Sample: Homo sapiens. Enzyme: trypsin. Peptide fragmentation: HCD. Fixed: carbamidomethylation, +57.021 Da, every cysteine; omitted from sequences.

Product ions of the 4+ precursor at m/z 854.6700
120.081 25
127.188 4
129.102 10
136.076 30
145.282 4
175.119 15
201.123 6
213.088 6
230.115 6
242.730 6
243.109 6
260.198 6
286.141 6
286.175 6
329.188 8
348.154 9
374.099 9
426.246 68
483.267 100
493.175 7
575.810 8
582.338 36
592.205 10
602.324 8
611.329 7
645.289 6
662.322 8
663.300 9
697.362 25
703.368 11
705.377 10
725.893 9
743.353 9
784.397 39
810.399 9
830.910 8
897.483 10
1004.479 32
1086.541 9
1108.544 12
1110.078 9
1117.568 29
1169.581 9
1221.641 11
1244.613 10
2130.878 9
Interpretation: ILHTLLASGEDALDFTQ(deam)ESEPSYISDVGPPGR - about even, 60% or ILHTLLASGEDALDFTQESEPSYISDVGPPGR with an M+1 precursor - less likely, 30%
Either deamidation, or the instrument picked a heavier isotope.
Annotated peaks, assuming the first: 120.081: imm F; 136.076: imm Y; 175.119: y1; 201.123: internal IS; 329.188: y3; 348.154: internal PSY; 426.246: y4; 483.267: y5; 575.810: b11 2+; 582.338: y6; 602.324: b12-H2O 2+; 611.329: b12 2+; 663.300: internal PSYISD; 697.362: y7; 784.397: y8; 897.483: y9; 1221.641: b12; 1244.613: y12